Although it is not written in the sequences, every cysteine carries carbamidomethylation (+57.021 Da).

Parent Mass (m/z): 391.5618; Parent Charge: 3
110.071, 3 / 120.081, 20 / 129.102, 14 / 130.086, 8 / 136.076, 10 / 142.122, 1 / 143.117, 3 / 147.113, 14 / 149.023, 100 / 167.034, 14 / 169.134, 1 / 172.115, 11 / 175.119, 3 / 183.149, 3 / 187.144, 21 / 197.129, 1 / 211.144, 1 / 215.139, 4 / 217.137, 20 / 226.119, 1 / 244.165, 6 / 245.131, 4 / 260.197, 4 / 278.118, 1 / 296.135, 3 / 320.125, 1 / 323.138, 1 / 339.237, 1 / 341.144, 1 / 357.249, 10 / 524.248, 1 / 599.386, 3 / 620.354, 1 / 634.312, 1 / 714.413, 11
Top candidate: MITIDNKPIK
Reliability: high
Modified residues: none
Formula: C52H93N13O15S
Calculated monoisotopic mass: 1171.6635 Da
Precursor neutral mass: 1171.664 Da
Residues the ladder does not order: M1-I2, T3-I4, N6-K7
Explained peaks:
217.137 → a2
129.102 → y1-H2O
147.113 → y1
714.413 → y6
357.249 → y3
130.086 → y1-NH3
260.197 → y2
245.131 → b2
599.386 → y5
339.237 → y3-H2O

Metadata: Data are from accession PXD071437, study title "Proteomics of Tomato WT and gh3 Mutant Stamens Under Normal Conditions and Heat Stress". The sample derives from Solanum lycopersicum. Stamens ground, lysed in SDT buffer, FASP tryptic digestion, nano-UPLC coupled to Q Exactive Plus orbitrap mass spectrometer. Proteolytic enzyme: trypsin.